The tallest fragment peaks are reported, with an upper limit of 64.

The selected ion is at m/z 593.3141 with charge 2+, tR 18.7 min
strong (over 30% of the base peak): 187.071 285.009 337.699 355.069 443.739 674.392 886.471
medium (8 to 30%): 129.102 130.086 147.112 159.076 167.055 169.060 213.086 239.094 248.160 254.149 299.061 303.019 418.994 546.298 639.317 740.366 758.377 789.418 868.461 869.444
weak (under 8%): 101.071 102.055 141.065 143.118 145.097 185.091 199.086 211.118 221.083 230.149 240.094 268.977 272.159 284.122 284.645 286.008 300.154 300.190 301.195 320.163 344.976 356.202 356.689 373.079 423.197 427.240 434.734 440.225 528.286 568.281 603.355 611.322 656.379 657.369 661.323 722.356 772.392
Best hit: EGIPDARQATK (firm, 99%)
Formula: C49H84N16O18
Calculated mass: 1184.6149 Da
Precursor error: -1.1 ppm
Matched intensity: 65%
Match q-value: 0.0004
Organism: Equus caballus
Measured neutral mass: 1184.614 Da
Interpreted peaks: y8 (886.47), b2 (187.07), y8^2+ (443.74), y6 (674.39), y6^2+ (337.70), y1-H2O (129.10), b2-H2O (169.06), y1-NH3 (130.09), y1 (147.11), y7 (789.42), int(PD) (213.09), y2 (248.16), y8-NH3 (869.44), int(PDARQA) (639.32), a2 (159.08), y8-H2O (868.46), y8-H2O^2+ (434.73), int(PDAR) (440.23), a1 (102.06), y6-NH3 (657.37), imm Q (101.07), a3 (272.16), int(PDA) (284.12), y6-H2O (656.38), int(ARQA) (427.24), b3 (300.15), int(PD-CO) (185.09), y7-NH3 (772.39), int(ARQ) (356.20), y5 (603.36), int(PDARQ) (568.28), y2-H2O (230.15)

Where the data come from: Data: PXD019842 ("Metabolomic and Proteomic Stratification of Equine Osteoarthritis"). The biological material was derived from Equus caballus. Protease used: trypsin. Recorded on Q Exactive.